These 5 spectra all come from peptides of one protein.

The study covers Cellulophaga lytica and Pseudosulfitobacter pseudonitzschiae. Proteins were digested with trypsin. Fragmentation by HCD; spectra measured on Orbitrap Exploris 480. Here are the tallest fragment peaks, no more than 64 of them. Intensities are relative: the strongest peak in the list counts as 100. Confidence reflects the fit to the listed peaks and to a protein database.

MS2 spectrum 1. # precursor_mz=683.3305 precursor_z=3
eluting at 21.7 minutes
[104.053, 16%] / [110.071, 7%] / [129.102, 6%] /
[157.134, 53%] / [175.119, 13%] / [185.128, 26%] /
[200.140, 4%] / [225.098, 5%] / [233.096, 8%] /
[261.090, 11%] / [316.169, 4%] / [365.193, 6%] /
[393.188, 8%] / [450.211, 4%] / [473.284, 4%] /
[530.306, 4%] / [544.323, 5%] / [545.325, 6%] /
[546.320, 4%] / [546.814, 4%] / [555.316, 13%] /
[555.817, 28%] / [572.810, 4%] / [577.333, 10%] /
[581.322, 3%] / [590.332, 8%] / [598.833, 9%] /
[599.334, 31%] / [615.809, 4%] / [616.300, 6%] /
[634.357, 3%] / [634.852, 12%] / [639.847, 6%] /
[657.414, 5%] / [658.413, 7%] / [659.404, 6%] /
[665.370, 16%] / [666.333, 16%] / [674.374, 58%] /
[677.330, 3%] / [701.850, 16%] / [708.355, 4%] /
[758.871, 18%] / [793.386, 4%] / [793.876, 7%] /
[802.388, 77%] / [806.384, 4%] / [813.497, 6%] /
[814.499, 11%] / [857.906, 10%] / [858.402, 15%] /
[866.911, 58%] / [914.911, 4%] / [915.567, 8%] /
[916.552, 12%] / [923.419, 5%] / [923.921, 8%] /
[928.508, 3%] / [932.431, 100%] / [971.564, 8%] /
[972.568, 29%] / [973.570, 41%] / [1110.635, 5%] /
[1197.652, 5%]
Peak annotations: 802.388 [y14^2] | 866.911 [y15^2] | 157.134 [a2] | 185.128 [b2] | 758.871 [y13^2] | 666.333 [y11^2] | 104.053 [M immonium] | 701.850 [y12^2] | 858.402 [y15-NH3^2] | 175.119 [y1] | 261.090 [internal ME] | 857.906 [y15-H2O^2] | 233.096 [internal ME-CO] | 923.921 [y16-NH3^2] | 793.876 [y14-NH3^2] | 923.419 [y16-H2O^2] | 615.809 [y10^2] | 793.386 [y14-H2O^2] | 316.169 [b3] | 677.330 [prec-H2O^3]
Assignment: AIMESNATNEELVEARDR (confidence 98%)

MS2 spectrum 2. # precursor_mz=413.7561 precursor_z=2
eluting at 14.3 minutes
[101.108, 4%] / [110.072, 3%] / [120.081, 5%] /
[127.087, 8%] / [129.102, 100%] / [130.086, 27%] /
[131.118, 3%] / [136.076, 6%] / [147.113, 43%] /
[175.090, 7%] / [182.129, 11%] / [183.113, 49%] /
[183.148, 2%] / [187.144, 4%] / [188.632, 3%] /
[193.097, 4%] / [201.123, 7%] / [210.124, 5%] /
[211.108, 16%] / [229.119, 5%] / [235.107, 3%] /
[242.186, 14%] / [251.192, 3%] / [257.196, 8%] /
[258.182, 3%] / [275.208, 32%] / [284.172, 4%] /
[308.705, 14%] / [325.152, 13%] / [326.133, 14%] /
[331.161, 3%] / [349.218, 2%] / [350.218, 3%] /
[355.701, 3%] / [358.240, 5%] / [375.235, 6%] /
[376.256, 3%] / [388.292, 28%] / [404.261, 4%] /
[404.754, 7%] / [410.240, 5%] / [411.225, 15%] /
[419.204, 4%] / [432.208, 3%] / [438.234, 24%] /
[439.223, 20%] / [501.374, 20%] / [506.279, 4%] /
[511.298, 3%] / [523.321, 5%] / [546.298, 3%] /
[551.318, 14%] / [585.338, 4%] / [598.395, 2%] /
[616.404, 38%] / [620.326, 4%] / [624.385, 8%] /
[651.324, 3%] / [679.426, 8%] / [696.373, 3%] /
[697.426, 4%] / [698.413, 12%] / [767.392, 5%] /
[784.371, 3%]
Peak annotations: 129.102 [y1-H2O] | 183.113 [a2] | 147.113 [y1] | 616.404 [y5] | 275.208 [y2] | 388.292 [y3] | 130.086 [y1-NH3] | 439.223 [b4] | 501.374 [y4] | 211.108 [b2] | 411.225 [a4] | 242.186 [internal LK] | 308.705 [y5^2] | 326.133 [b3] | 257.196 [y2-H2O] | 201.123 [internal DL-CO] | 404.754 [prec-H2O^2] | 229.119 [internal DL] | 358.240 [y6^2] | 101.108 [K immonium] | 193.097 [b2-H2O] | 258.182 [y2-NH3] | 251.192 [y4^2] | 598.395 [y5-H2O]
Assignment: (-17.03)-QVDLLKK (confidence 99%)

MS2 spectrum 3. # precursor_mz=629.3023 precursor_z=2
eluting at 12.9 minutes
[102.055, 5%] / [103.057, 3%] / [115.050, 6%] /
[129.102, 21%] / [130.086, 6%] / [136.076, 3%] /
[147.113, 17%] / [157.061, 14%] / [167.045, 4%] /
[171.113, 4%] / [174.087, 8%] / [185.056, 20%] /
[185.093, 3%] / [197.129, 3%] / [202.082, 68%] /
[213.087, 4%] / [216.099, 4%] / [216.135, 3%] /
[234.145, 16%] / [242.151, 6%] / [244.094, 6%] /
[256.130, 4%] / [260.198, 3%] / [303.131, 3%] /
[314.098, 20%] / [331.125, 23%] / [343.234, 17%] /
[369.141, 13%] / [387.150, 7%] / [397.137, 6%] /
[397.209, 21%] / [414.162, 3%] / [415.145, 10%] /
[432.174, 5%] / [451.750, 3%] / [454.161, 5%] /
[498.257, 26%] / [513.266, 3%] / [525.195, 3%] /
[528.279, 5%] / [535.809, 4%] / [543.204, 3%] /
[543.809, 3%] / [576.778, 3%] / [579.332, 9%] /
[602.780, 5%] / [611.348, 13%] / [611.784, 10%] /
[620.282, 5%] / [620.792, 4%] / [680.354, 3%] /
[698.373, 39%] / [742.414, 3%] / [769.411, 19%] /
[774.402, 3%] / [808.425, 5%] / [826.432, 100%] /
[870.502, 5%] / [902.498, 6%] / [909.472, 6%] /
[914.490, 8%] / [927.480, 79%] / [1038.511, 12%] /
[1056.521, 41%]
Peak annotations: 826.432 [y8] | 927.480 [y9] | 202.082 [b2] | 1056.521 [y10] | 698.373 [y6] | 498.257 [y4] | 331.125 [b3] | 397.209 [y3] | 129.102 [y1-H2O] | 185.056 [b2-NH3] | 314.098 [b3-NH3] | 769.411 [y7] | 147.113 [y1] | 234.145 [y2] | 1038.511 [y10-H2O] | 415.145 [b4-NH3] | 174.087 [a2] | 909.472 [y9-H2O] | 244.094 [internal NE] | 130.086 [y1-NH3] | 432.174 [b4] | 808.425 [y8-H2O] | 102.055 [E immonium] | 620.792 [prec-NH3^2] | 216.099 [internal GAS] | 136.076 [Y immonium] | 303.131 [a3] | 414.162 [b4-H2O] | 576.778 [y11-H2O^2] | 216.135 [y2-H2O] | 543.204 [b6-NH3]
Assignment: SNETGASLTYSK (confidence 99%)
Probably mixed in: VSSLKQDGVPVK/2 at m/z 628.87, with 343.234 [y3] | 742.414 [y7] | 870.502 [y8] | 914.490 [b9]

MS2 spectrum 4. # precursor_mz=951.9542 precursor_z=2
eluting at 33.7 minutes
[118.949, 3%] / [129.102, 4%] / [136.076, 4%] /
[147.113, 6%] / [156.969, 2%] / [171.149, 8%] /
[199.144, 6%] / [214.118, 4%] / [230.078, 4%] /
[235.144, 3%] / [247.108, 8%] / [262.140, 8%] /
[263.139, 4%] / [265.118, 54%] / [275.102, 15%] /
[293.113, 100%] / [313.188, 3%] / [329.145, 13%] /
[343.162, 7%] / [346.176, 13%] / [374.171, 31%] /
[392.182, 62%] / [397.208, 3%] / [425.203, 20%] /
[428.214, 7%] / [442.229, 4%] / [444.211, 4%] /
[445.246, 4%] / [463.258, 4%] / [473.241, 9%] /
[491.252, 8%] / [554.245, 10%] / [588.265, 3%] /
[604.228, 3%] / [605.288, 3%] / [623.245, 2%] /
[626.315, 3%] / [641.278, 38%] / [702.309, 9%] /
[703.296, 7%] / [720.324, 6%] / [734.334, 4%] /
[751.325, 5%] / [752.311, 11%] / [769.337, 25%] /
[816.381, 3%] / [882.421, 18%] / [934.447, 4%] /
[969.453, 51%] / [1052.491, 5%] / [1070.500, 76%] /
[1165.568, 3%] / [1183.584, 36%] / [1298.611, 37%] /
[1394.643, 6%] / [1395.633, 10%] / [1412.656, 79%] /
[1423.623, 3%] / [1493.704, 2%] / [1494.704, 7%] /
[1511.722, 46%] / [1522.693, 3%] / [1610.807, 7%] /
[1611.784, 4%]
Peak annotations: 293.113 [b2] | 1412.656 [y12] | 1070.500 [y9] | 392.182 [b3] | 265.118 [a2] | 969.453 [y8] | 1511.722 [y13] | 641.278 [y5] | 1298.611 [y11] | 1183.584 [y10] | 374.171 [b3-H2O] | 769.337 [y6] | 425.203 [y3] | 882.421 [y7] | 275.102 [b2-H2O] | 329.145 [internal VND] | 752.311 [y6-NH3] | 554.245 [y4] | 1395.633 [y12-NH3] | 702.309 [b6-H2O] | 473.241 [b4-H2O] | 262.140 [y2] | 491.252 [b4] | 171.149 [internal VV-CO] | 703.296 [b6-NH3] | 428.214 [internal VVND] | 1494.704 [y13-NH3] | 343.162 [internal NDL] | 199.144 [internal VV] | 1394.643 [y12-H2O] | 147.113 [y1] | 720.324 [b6] | 1052.491 [y9-H2O] | 751.325 [y6-H2O] | 136.076 [Y immonium] | 230.078 [internal ND] | 934.447 [b8] | 263.139 [internal YV] | 214.118 [internal VN] | 129.102 [y1-H2O] | 463.258 [a4] | 444.211 [internal NDLT] | 442.229 [internal VNDL] | 235.144 [internal YV-CO] | 816.381 [b7-NH3] | 313.188 [internal VVN] | 1165.568 [y10-H2O] | 605.288 [b5] | 588.265 [b5-NH3] | 1493.704 [y13-H2O]
Assignment: EYVVNDLTSLQSEYDK (confidence 99%)

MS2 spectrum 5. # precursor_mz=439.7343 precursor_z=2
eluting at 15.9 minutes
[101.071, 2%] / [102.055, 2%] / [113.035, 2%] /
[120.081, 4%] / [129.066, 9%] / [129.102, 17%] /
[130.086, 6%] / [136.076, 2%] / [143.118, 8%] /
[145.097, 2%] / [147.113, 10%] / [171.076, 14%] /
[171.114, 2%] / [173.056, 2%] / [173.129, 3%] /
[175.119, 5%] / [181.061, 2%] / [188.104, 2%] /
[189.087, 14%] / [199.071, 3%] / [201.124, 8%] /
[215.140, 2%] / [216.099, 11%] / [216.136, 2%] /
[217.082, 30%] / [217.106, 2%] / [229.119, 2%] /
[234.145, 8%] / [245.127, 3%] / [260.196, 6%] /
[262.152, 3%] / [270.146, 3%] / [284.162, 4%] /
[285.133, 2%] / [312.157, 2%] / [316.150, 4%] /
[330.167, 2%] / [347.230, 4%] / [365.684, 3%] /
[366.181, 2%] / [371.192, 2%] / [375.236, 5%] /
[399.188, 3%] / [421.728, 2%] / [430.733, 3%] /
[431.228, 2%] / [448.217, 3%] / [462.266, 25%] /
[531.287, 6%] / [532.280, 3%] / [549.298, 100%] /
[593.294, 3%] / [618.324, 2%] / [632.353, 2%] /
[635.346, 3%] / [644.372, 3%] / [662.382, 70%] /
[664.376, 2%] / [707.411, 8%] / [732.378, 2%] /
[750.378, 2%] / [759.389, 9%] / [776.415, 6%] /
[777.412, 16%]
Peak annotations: 549.298 [y5] | 662.382 [y6] | 217.082 [b2] | 462.266 [y4] | 777.412 [y7] | 189.087 [a2] | 201.124 [internal IS] | 531.287 [y5-H2O] | 175.119 [y1] | 375.236 [y3] | 316.150 [internal DIS] | 430.733 [prec-H2O^2] | 644.372 [y6-H2O] | 173.129 [internal IS-CO] | 199.071 [b2-H2O] | 245.127 [y2-NH3] | 532.280 [y5-NH3] | 262.152 [y2] | 399.188 [b4-H2O] | 330.167 [b3] | 229.119 [internal DI] | 312.157 [b3-H2O]
Assignment: TDISSLSR (confidence 99%)

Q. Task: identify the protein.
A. Chromosome partitioning protein ParA (Celly_2706, F0RAG0, Cellulophaga lytica).

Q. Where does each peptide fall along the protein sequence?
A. EYVVNDLTSLQSEYDK (47-62), AIMESNATNEELVEARDR (63-80), TDISSLSR (93-100), QVDLLKK (104-110), SNETGASLTYSK (235-246).

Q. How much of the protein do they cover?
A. 21% (61 of 295 residues).